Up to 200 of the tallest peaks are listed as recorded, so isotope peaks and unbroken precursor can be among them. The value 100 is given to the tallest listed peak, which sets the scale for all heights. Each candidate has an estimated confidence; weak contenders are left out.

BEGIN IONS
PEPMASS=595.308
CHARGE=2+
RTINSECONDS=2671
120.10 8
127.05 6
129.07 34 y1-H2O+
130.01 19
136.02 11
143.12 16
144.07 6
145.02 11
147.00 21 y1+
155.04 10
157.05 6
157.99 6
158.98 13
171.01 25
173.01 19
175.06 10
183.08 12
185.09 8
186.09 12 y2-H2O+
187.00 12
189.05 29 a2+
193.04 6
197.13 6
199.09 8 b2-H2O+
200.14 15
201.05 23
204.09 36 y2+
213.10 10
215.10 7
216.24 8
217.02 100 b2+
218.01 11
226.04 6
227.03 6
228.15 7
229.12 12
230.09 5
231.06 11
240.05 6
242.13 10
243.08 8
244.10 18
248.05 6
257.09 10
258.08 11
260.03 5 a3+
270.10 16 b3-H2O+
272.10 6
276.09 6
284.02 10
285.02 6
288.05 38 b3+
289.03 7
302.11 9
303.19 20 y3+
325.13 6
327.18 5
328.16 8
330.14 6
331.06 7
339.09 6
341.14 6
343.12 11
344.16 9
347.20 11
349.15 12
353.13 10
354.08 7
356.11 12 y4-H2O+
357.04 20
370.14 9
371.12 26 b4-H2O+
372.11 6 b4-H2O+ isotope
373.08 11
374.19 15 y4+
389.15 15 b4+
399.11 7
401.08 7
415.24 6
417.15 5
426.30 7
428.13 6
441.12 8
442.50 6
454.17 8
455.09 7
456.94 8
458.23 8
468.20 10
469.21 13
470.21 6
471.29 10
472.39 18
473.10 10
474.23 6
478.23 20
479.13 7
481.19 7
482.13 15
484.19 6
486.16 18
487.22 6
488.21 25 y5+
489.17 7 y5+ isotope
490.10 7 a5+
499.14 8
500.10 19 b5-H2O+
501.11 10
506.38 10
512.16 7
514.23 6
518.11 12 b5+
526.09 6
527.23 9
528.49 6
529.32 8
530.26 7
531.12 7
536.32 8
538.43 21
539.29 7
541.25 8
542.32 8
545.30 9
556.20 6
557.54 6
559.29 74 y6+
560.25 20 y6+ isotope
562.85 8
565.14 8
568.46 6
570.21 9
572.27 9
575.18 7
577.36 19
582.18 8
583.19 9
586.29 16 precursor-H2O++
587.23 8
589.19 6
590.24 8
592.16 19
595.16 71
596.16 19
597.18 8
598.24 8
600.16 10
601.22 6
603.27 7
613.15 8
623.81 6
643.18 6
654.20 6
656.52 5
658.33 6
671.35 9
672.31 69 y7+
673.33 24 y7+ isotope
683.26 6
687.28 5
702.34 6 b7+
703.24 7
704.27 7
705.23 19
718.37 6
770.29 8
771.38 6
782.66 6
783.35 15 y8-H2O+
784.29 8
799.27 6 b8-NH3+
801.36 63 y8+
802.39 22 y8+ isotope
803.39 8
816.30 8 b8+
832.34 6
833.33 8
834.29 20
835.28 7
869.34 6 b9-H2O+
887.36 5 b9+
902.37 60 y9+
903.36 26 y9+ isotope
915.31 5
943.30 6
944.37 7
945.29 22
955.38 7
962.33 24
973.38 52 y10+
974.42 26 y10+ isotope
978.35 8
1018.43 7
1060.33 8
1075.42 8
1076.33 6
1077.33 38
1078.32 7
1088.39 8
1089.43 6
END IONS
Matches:
1. TDATEIANAVGK, 0.99
Modified residues: none
Calculated mass: 1188.5986 Da
Explained intensity: 38%
Backbone bonds with an ion: 10 of 11
Source protein: Uncharacterized protein (A0A913XD70)
Residues: 575-586
Organism: Exaiptasia diaphana
Observed mass: 1188.601 Da
Order not shown by the fragments: T1-D2

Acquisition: Sample origin: Exaiptasia diaphana. Protease for the digest: trypsin. Instrument: Orbitrap Fusion Lumos (fragmentation by HCD). Fragment masses are of low resolution, good to about 0.5 m/z.